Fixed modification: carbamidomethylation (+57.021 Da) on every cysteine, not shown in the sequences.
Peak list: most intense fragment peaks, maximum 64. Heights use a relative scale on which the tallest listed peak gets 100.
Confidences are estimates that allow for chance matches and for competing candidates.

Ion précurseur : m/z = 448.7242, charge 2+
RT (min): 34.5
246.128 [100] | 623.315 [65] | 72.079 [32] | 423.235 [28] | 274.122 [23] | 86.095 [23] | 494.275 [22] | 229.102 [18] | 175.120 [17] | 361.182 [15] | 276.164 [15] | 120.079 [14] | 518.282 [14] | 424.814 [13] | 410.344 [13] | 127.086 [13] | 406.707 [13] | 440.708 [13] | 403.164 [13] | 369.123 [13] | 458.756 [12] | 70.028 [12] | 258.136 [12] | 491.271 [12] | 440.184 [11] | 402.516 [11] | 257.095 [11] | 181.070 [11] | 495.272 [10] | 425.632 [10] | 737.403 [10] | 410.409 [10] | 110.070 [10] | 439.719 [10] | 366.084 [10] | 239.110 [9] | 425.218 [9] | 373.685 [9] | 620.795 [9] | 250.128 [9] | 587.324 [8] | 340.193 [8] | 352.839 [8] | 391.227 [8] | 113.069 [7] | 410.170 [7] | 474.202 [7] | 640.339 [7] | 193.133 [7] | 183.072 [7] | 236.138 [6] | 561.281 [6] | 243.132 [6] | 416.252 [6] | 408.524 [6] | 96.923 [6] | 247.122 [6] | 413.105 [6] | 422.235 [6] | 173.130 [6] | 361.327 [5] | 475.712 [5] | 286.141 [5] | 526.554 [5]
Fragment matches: y1 +R = 175.120, y2 +T = 276.164, y3 +F = 423.235, y4 +A = 494.275, y5 +E = 623.315, b2 +CI = 274.122, b3 +E = 403.164, b4 +A = 474.202, a2 = 246.128, precursor-H2O^2 = 439.719, imm(L/I) = 86.095, imm(F) = 120.079
Match: CIEAFTR (good)
Formula: C38H61N11O12S
Precursor mass error: +13.0 ppm
Matched intensity: 40%
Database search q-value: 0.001
From protein: HEAT repeat domain-containing protein (HFX_1018, I3R3C6)
Protein positions: 249-255
Precursor neutral mass: 895.434 Da
Stretches of unproven order: C1-I2

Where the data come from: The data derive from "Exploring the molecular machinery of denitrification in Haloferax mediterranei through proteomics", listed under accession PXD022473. Material from Haloferax mediterranei ATCC 33500 was analysed. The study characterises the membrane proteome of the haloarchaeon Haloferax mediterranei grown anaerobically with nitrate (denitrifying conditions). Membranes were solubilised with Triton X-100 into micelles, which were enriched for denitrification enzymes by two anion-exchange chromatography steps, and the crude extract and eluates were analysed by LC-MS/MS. For digestion, trypsin was used. The fragments were produced by CID.